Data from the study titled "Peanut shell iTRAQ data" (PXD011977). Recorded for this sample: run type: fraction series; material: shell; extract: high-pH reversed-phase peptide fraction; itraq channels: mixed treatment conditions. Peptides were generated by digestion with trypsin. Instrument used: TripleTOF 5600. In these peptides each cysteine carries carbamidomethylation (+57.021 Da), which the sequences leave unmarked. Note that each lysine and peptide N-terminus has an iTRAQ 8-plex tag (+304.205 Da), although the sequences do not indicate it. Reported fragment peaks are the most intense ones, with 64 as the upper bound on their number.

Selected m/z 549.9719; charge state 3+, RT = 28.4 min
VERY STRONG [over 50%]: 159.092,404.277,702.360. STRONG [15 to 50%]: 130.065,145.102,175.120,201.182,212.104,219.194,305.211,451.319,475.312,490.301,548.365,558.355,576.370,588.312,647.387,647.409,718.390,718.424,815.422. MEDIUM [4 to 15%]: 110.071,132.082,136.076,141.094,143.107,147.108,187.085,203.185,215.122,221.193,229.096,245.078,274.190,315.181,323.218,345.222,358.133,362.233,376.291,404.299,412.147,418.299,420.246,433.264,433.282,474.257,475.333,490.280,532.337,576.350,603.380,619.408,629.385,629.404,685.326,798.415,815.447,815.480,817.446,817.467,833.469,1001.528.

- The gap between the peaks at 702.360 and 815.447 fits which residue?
  The peaks are 113.087 apart, matching leucine or isoleucine (L/I) with residue mass 113.084.

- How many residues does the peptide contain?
  12 residues long.

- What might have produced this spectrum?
  VATAWLNNEAVR
Probability: 99%

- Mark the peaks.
  imm(W) = 159.09 | y1+ = 175.12 | int NN = 229.10 | y2+ = 274.19 | y3+ = 345.22 | a1+ = 376.29 | b1+ = 404.28 | b2+ = 475.31 | a3+ = 548.37 | b3-H2O+ = 558.36 | b3+ = 576.37 | y5+ = 588.31 | a4+ = 619.41 | b4-H2O+ = 629.39 | b4+ = 647.41 | y6-NH3+ = 685.33 | y6+ = 702.36 | y7-NH3+ = 798.42 | y7+ = 815.45 | b5-H2O+ = 815.48 | b5+ = 833.47 | y8+ = 1001.53

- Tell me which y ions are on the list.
  y1, y2, y3, y5, y6, y7 and y8.

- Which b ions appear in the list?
  b1, b2, b3, b4 and b5.

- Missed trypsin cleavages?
  None.